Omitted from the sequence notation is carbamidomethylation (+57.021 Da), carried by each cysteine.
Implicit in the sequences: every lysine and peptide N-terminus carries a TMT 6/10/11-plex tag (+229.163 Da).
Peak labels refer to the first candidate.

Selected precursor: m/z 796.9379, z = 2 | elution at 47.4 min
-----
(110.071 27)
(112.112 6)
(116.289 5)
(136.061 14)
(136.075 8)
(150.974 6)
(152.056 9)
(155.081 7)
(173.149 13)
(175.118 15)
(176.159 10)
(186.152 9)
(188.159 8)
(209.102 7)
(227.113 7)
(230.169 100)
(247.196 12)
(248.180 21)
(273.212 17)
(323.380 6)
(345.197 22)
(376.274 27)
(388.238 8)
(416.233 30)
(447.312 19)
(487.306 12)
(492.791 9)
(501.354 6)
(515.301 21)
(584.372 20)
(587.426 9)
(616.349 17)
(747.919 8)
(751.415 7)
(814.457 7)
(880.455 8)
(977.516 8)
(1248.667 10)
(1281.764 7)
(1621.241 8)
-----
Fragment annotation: 230.169 [cleaved tag], 416.233 [b2], 376.274 [y1], 110.071 [imm H], 345.197 [b1], 515.301 [b3], 584.372 [y3], 447.312 [y2], 616.349 [b4], 487.306 [a3], 1248.667 [y9], 977.516 [y6], 136.075 [imm Y], 880.455 [b6], 388.238 [a2], 814.457 [y5], 209.102 [int HA]
Best hit: DAVTYTEHAK (99%)
Chemical formula: C65[13C]8H115N15[15N]2O22
Theoretical neutral mass: 1591.8612 Da
Precursor neutral mass: 1591.861 Da
Stretches of unproven order: none

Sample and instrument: Sample organism: Homo sapiens. Proteins were cut into peptides with trypsin. For these measurements the instrument was Q Exactive.